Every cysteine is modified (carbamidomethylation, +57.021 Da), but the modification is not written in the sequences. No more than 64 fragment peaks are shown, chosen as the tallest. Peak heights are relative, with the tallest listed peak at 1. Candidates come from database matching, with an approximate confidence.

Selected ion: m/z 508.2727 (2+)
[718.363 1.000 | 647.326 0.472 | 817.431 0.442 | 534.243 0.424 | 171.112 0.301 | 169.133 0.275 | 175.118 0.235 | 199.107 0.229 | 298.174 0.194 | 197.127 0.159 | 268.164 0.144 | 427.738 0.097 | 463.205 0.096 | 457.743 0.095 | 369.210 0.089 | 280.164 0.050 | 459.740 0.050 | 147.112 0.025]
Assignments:
- y1 +R, 175.118
- y3 +QC, 463.205
- y4 +A, 534.243
- y5 +L, 647.326
- y6 +A, 718.363
- y7 +V, 817.431
- y8++ +P, 457.743
- b2 +TP, 199.107
- b3 +V, 298.174
- b4 +A, 369.210
- b3-H2O, 280.164
- a2, 171.112
- internal PV-CO, 169.133
- internal PV, 197.127
- internal PVA, 268.164
Suggested sequence: TPVALAQCR 99%
Modifications: only the fixed ones
Formula: C42H74N14O13S
Theoretical neutral mass: 1014.5280 Da
Mass error: +2.8 ppm
Matched intensity: 96%
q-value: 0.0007
Stretches of unproven order: Q7-C8

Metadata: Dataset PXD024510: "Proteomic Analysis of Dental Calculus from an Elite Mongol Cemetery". Sample conditions: organism: Homo sapiens; material: dental calculus (archaeological); extract: SP3 protein extraction, trypsin digest. Cleavage enzyme: trypsin. Spectra were acquired on Q Exactive.